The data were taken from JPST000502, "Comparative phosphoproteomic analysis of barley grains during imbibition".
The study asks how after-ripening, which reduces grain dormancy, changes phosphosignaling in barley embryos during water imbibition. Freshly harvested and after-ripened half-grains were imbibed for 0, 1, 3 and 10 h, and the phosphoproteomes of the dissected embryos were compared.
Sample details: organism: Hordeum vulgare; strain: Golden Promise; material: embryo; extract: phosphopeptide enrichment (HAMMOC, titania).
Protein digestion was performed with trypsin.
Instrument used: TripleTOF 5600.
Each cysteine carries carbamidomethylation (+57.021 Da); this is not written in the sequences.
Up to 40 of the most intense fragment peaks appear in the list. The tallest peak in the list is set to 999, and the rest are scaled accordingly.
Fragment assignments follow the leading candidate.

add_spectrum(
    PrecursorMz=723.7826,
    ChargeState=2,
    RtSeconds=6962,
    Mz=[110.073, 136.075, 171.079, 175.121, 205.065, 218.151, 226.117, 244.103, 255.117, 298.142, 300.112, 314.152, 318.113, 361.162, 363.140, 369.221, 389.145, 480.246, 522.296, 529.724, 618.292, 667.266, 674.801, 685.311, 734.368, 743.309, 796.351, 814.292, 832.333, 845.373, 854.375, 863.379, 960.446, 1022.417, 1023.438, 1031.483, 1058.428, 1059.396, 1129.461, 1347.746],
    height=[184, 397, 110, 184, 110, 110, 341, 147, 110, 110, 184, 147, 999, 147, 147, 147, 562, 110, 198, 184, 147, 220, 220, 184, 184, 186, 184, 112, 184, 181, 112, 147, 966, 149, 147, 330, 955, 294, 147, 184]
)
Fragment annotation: y2 218.151; y4 480.246; y7 832.333; y9 1058.428; y10 1129.461; y12²⁺ 667.266; b2 171.079; b3 318.113; b4 389.145; y8-H3PO4 863.379; y9-H3PO4 960.446; y10-H3PO4 1031.483; precursor-H3PO4²⁺ 674.801; int(GM(+15.99)) 205.065; int(APE) 298.142
Plausible peptides:
- (+42.01)-AGM(+15.99)APEGS(+79.97)QFDAK - 99%
PTMs: acetylation on the N-terminus, oxidation on M3 and phosphorylation on S8
Formula: C57H88N15O25PS
Monoisotopic mass: 1445.5534 Da
Cleavages seen: 7 of 12
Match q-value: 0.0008
Precursor neutral mass: 1445.551 Da
Order not shown by the fragments: P5-E6, G7-Q9, F10-D11, A12-K13